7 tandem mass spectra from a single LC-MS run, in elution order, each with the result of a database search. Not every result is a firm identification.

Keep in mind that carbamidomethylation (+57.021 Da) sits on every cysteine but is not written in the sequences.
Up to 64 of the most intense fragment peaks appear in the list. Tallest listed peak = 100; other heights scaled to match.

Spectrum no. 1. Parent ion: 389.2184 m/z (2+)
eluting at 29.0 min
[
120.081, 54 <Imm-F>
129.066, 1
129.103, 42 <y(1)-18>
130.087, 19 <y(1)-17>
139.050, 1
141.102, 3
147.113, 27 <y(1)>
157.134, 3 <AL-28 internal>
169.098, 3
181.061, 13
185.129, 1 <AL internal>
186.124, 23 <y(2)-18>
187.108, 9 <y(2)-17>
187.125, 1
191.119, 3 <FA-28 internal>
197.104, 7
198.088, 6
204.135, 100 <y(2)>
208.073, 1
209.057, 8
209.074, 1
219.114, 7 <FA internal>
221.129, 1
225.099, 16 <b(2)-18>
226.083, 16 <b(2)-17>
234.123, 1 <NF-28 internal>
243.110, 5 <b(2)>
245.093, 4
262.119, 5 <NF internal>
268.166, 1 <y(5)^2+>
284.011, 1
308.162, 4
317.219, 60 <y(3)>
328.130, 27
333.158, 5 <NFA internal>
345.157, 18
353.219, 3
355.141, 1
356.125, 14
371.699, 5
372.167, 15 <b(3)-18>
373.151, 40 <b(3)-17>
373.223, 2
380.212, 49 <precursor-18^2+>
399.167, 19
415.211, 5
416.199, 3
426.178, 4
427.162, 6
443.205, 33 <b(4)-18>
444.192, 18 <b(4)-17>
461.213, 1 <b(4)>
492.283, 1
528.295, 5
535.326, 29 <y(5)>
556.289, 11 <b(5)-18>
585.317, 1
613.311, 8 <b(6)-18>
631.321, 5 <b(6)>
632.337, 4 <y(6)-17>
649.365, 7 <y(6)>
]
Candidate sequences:
1. QNFALGK [0.98]

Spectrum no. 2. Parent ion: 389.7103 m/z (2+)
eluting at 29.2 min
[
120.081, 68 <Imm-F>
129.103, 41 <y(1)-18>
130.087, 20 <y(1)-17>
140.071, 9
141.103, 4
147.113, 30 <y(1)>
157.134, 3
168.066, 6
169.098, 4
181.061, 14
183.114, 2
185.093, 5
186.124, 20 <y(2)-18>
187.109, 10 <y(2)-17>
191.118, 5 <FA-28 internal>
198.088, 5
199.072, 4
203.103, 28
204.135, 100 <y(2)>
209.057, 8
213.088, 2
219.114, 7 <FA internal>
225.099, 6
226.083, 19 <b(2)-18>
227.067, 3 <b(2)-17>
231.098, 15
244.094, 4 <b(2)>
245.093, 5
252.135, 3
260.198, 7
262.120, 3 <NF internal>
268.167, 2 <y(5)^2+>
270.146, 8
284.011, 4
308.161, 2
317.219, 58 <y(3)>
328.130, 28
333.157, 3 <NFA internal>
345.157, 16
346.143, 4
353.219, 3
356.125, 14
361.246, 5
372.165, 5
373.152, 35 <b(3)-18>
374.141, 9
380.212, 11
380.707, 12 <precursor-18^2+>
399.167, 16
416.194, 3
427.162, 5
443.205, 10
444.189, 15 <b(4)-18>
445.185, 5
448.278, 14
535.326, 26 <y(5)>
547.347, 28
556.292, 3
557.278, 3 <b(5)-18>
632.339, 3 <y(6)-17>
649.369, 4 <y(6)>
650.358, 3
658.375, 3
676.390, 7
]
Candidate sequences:
1. Q(deam)NFALGK [0.90]
2. QN(deam)FALGK [0.10]

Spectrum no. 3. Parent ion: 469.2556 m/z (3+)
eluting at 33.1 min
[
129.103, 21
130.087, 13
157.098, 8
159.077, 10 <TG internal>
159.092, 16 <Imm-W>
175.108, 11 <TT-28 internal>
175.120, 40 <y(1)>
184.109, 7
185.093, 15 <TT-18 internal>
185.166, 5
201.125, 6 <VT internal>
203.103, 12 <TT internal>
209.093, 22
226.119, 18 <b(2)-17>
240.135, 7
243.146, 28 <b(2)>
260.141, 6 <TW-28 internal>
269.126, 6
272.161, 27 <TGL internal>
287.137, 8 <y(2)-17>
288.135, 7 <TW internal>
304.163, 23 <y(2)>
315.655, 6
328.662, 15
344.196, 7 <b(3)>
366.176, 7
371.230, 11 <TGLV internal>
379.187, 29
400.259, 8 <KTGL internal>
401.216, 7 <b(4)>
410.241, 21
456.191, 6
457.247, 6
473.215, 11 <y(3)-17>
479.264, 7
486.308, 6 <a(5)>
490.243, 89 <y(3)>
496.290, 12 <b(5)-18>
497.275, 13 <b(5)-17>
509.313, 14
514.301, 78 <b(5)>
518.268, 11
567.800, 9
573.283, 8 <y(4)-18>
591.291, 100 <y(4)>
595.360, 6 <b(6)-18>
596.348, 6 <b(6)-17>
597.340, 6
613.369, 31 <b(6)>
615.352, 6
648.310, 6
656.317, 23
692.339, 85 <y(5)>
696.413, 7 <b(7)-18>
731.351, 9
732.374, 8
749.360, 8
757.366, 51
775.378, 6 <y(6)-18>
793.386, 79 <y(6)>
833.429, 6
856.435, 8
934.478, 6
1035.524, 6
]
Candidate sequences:
1. NKTGLVTTTWER [0.99]

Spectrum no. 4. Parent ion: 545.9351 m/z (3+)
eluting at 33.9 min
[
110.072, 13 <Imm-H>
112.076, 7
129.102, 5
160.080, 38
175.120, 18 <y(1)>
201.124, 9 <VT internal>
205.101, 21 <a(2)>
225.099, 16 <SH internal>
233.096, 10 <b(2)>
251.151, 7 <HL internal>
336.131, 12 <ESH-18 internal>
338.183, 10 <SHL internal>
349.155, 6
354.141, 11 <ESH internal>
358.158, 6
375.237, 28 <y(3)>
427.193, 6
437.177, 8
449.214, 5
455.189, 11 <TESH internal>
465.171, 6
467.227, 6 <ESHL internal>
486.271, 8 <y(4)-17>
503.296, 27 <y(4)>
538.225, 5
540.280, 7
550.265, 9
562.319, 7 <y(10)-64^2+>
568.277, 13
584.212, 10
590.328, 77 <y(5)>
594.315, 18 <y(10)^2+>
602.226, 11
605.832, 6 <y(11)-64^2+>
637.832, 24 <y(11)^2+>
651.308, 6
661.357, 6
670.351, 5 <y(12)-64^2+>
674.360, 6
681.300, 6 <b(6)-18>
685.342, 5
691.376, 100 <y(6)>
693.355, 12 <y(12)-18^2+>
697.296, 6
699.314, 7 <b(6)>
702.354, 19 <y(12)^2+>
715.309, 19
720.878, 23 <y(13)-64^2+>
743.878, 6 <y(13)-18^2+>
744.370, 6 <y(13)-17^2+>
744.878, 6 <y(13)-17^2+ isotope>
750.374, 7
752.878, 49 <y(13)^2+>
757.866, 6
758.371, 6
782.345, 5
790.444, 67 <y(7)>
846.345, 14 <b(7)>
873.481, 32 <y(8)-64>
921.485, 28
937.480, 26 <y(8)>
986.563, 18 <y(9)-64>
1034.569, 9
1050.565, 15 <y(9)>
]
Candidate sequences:
1. MTESHLM(ox)VTSQSLR [0.70]
2. MTESH(ox)LMVTSQSLR [0.25]

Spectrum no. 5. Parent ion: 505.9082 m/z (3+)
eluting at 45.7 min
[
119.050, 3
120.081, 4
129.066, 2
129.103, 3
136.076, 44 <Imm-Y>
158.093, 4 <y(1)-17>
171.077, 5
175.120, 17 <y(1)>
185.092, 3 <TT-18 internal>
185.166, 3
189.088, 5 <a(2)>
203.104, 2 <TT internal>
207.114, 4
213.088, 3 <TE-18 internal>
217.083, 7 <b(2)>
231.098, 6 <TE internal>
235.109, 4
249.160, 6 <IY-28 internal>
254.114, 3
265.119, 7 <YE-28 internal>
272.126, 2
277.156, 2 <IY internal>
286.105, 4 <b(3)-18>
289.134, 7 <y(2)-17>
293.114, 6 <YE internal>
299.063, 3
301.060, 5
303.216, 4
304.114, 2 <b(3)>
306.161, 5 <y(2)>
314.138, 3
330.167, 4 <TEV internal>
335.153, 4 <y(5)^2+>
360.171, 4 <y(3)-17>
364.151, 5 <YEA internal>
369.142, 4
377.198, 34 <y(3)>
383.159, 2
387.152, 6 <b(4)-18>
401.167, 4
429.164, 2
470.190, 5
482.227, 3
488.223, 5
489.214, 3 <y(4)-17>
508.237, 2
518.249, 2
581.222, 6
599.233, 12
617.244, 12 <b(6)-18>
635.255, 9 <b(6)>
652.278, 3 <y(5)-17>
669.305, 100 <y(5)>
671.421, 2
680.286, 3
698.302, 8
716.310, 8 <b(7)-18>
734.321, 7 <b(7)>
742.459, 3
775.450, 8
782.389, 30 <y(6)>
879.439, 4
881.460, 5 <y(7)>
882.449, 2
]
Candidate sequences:
1. TDSTTEVIYEAMR [0.99]

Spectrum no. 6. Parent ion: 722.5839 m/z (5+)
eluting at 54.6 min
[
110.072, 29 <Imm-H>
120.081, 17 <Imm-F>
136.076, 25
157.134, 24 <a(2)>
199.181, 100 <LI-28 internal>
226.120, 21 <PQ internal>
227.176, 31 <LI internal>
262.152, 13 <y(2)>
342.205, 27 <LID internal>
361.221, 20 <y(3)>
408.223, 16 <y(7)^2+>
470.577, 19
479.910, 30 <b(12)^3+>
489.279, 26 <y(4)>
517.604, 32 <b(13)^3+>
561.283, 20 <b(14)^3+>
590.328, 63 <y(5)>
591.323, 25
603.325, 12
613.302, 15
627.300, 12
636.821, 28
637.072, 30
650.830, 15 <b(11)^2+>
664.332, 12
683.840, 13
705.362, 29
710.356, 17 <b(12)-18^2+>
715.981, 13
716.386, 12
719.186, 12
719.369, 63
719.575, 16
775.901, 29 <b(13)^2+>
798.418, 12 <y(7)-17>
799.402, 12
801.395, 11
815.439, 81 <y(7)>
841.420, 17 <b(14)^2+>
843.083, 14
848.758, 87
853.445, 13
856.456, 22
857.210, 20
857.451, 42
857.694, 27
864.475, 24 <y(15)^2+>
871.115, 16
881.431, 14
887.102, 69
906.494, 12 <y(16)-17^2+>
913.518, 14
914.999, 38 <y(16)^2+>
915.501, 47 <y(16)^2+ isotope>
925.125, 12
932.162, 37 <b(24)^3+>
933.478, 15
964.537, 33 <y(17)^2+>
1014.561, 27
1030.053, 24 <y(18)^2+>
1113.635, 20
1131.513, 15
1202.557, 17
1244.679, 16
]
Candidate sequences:
1. AIHNIFRMTESHLMVTSQSLRLIDPQTQVSR [0.90]

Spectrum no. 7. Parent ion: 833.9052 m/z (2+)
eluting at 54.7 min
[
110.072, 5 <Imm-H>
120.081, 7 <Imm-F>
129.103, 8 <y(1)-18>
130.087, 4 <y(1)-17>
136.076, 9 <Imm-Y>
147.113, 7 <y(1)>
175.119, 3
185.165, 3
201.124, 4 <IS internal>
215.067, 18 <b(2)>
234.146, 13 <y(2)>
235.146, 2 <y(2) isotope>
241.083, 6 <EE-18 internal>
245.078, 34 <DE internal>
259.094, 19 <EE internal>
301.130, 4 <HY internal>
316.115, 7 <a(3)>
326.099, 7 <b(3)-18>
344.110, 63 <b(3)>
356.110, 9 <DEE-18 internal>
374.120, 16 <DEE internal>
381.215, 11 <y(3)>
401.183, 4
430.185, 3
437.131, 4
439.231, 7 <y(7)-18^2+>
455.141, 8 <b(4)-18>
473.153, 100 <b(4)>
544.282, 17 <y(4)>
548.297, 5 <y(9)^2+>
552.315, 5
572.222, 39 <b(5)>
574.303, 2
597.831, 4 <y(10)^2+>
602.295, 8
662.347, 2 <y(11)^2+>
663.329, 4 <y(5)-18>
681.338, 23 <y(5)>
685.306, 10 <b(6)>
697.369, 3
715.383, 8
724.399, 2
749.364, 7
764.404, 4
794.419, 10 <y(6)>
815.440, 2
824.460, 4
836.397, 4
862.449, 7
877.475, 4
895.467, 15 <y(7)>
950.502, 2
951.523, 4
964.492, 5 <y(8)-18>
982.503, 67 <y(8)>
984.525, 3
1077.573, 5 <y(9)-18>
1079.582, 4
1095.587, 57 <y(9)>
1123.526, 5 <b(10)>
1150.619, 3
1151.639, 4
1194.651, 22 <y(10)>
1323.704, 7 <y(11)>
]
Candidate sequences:
1. (ac)-GDEEVISTLHYFSK [0.99]

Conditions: Sample source (organism): Homo sapiens. Peptides were produced with trypsin as the protease. Peptide fragmentation: HCD.